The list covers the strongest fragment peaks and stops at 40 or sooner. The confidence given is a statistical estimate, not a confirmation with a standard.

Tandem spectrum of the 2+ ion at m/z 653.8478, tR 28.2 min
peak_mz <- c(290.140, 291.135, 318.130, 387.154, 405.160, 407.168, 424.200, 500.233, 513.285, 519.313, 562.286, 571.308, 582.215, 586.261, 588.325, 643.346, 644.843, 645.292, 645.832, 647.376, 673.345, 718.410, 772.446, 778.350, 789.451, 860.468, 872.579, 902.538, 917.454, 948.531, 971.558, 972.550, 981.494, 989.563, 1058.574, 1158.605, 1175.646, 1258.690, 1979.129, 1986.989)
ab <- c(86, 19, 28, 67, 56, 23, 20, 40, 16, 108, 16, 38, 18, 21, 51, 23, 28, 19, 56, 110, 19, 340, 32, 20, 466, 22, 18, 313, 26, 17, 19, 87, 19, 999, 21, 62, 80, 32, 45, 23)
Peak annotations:
* 318.130 = b2+
* 387.154 = b3-H2O+
* 405.160 = b3+
* 500.233 = b4-H2O+
* 519.313 = y5+
* 588.325 = y11++
* 644.843 = parent-H2O++
* 647.376 = y6+
* 718.410 = y7+
* 789.451 = y8+
* 902.538 = y9+
* 971.558 = y10-H2O+
* 972.550 = y10-NH3+
* 989.563 = y10+
* 1158.605 = y11-NH3+
* 1175.646 = y11+
Putative peptide: MWSIAAQTTGIK
Certainty: 99%
Elemental formula: C58H95N15O17S
Monoisotopic mass: 1305.6751 Da
Error: +4.5 ppm
Precursor neutral mass: 1305.681 Da
Stretches of unproven order: T8-K12

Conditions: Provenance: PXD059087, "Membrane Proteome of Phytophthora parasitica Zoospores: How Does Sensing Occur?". Source organism: Phytophthora nicotianae. Sample details: material: zoospore flagella membrane fraction; time: zoospore stage; medium: V8 liquid medium, then 2% water agar for 7 days, zoospores released in water; extract: membrane-enriched (Mem-PER), SDS-PAGE gel band in-gel tryptic digest. Protein cleavage by trypsin. Instrument of acquisition: timsTOF Pro.